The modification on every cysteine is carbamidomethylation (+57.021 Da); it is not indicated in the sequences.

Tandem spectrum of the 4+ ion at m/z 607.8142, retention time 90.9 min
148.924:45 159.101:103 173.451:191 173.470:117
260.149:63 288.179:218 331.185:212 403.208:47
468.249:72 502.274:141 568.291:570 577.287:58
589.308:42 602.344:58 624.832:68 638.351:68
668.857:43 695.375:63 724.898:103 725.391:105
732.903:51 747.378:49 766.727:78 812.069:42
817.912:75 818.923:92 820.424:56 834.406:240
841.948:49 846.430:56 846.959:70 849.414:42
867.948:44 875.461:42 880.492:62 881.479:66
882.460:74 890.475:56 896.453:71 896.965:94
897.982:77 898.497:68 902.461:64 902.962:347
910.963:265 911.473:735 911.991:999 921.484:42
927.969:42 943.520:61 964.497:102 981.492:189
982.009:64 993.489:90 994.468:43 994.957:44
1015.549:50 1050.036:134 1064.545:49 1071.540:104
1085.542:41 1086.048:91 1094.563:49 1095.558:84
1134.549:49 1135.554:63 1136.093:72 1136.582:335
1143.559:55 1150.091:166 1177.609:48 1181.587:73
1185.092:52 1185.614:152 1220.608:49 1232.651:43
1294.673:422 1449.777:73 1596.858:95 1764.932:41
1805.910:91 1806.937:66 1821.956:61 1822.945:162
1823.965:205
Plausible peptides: {"NRDVSASSFISLNPQTGAVHATR": 0.99}
Chemical formula: C102H166N34O35
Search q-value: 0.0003
Protein match: Protocadherin gamma C4 (Pcdhgc4, Q91XX0)
Protein positions: 502-524
Organism: Mus musculus
Observed mass: 2427.228 Da
Order not shown by the fragments: A6-S7, N13-T16, A18-V19
What each peak is:
159.101: z1
260.149: z2
288.179: c2
331.185: z3
403.208: c3
468.249: z4
502.274: c4
568.291: z11^2
589.308: c5
624.832: z12^2
638.351: z6
695.375: z7
724.898: z14^2
747.378: c7
766.727: z22^3
834.406: c8
841.948: z16^2
867.948: c16^2
896.453: c17^2
964.497: z19^2
981.492: c9
1050.036: c20^2
1071.540: z21^2
1085.542: c21^2
1086.048: c21^2 13C
1094.563: c10
1135.554: z11
1136.093: c22^2
1136.582: z11+1
1181.587: c11
1294.673: c12
1449.777: z14+1
1596.858: z15+1

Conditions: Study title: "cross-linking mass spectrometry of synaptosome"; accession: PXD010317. Organism(s): Mus musculus. Sample details: run type: fraction series; strain: C57BL/6; material: cerebellum; extract: synaptosome fraction; treatment: DSSO cross-linking; fraction: SCX fraction 19. Enzyme: trypsin. Tandem mass spectra were obtained on LTQ Orbitrap Elite by means of ETD fragmentation.